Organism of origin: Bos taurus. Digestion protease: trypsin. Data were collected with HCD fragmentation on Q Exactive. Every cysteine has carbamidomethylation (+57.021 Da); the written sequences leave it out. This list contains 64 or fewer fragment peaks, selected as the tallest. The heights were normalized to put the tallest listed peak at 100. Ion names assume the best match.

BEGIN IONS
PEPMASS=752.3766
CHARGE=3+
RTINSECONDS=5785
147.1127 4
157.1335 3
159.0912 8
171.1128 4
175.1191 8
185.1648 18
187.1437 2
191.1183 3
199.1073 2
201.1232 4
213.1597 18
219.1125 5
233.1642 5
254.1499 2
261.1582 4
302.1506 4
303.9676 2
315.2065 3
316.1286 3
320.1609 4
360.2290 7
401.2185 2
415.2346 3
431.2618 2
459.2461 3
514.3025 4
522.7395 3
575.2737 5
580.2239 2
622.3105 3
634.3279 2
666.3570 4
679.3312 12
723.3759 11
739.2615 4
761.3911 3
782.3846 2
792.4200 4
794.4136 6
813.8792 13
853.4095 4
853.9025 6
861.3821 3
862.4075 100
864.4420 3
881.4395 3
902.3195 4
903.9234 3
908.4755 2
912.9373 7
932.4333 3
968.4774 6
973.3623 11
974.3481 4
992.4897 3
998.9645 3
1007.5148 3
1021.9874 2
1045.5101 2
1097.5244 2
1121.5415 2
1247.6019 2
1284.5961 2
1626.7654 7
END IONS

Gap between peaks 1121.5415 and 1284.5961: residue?
Between the peaks lies a gap of 163.0546, matching tyrosine (Y), for which the residue mass is 163.0633.

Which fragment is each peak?
171.1128 LG internal; 175.1191 y1+; 185.1648 a2+; 191.1183 FA-CO internal; 199.1073 TP internal; 213.1597 b2+; 219.1125 FA internal; 233.1642 LF-CO internal; 261.1582 LF internal; 302.1506 FAT-H2O internal; 320.1609 FAT internal; 360.2290 b3+; 431.2618 b4+; 459.2461 y3+; 514.3025 b5-H2O+; 622.3105 y4+; 679.3312 y5+; 792.4200 y6+; 813.8792 y14++; 853.4095 y15-H2O++; 853.9025 y15-NH3++; 862.4075 y15++; 903.9234 y16-H2O++; 912.9373 y16++; 992.4897 y8+; 1021.9874 y18++; 1121.5415 y9+; 1284.5961 y10+; 1626.7654 y14+

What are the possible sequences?
VLFATPPGSTYEEALGYFHR [99%]

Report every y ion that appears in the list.
y1, y3, y4, y5, y6, y8, y9, y10, y14, y15, y16 and y18.

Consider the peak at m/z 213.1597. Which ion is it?
At m/z 213.1597: b2+, corresponding to the first 2 residues (VL), charge 1+.

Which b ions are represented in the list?
b2, b3 and b4.